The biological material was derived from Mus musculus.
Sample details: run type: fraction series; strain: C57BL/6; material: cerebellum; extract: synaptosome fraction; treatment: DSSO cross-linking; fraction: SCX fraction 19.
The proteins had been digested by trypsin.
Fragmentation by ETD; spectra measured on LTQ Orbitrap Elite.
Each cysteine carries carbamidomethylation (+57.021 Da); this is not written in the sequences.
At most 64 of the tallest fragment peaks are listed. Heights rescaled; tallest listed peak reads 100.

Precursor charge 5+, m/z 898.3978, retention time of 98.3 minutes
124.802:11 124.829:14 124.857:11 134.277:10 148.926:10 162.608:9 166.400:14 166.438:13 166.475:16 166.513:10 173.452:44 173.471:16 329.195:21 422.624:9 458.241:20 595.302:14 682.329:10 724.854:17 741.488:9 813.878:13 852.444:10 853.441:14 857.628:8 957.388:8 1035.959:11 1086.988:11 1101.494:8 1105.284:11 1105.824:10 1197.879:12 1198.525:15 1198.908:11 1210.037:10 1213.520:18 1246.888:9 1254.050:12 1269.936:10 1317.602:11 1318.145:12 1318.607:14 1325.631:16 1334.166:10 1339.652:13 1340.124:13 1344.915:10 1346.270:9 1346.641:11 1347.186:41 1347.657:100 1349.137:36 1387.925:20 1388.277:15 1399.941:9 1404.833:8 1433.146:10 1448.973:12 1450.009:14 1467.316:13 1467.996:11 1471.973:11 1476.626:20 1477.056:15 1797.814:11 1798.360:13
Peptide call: EFESGDFQDFTRQDMPTVDRSQETSCPSPASSVASHETPK (0.60)
Observed mass: 4486.953 Da
Annotated peaks:
124.802 11 unknown
124.829 14 unknown
124.857 11 unknown
134.277 10 unknown
148.926 10 unknown
162.608 9 unknown
166.400 14 unknown
166.438 13 unknown
166.475 16 unknown
166.513 10 unknown
173.452 44 unknown
173.471 16 unknown
329.195 21 z3
422.624 9 unknown
458.241 20 z4
595.302 14 z5
682.329 10 z6
724.854 17 unknown
741.488 9 unknown
813.878 13 unknown
852.444 10 z8
853.441 14 z8+H
857.628 8 unknown
957.388 8 c8
1035.959 11 z20^2+
1086.988 11 unknown
1101.494 8 unknown
1105.284 11 unknown
1105.824 10 unknown
1197.879 12 unknown
1198.525 15 unknown
1198.908 11 unknown
1210.037 10 c20^2+
1213.520 18 unknown
1246.888 9 unknown
1254.050 12 unknown
1269.936 10 unknown
1317.602 11 c22^2+
1318.145 12 unknown
1318.607 14 unknown
1325.631 16 unknown
1334.166 10 unknown
1339.652 13 unknown
1340.124 13 unknown
1344.915 10 unknown
1346.270 9 unknown
1346.641 11 unknown
1347.186 41 unknown
1347.657 100 unknown
1349.137 36 unknown
1387.925 20 unknown
1388.277 15 unknown
1399.941 9 unknown
1404.833 8 unknown
1433.146 10 unknown
1448.973 12 unknown
1450.009 14 unknown
1467.316 13 unknown
1467.996 11 unknown
1471.973 11 unknown
1476.626 20 c12
1477.056 15 unknown
1797.814 11 unknown
1798.360 13 unknown